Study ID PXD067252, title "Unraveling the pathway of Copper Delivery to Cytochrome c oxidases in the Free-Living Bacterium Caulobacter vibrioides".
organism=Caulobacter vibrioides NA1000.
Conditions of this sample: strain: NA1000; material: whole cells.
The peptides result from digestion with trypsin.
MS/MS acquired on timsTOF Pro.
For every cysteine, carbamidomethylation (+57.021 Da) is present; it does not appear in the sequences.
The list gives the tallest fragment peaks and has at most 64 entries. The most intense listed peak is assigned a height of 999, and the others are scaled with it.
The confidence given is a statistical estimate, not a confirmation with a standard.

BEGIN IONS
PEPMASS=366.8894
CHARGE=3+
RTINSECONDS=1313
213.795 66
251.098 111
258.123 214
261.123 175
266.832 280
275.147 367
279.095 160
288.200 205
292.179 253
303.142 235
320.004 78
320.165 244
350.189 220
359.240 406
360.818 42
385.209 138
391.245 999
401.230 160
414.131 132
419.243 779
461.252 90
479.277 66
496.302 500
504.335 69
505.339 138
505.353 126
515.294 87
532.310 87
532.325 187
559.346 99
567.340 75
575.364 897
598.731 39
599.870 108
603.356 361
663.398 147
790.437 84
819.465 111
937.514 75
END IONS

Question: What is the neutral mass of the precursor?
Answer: Take the m/z, subtract 1.00728, multiply what remains by 3, and you get 1097.646 Da.

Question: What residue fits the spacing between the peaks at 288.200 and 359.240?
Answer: The gap comes to 71.040. The residue that fits is alanine (A), residue mass 71.037.

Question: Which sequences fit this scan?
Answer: RYVLAHALR
Probability correct: 0.99

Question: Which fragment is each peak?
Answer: y(2) at 288.200 | a(2) at 292.179 | b(2)-NH3 at 303.142 | y(3) at 359.240 | a(3) at 391.245 | b(3)-H2O at 401.230 | b(3) at 419.243 | y(4)-NH3 at 479.277 | y(4) at 496.302 | b(4)-NH3 at 515.294 | b(4) at 532.325 | y(5) at 567.340 | a(5) at 575.364 | b(5) at 603.356 | y(6)-NH3 at 663.398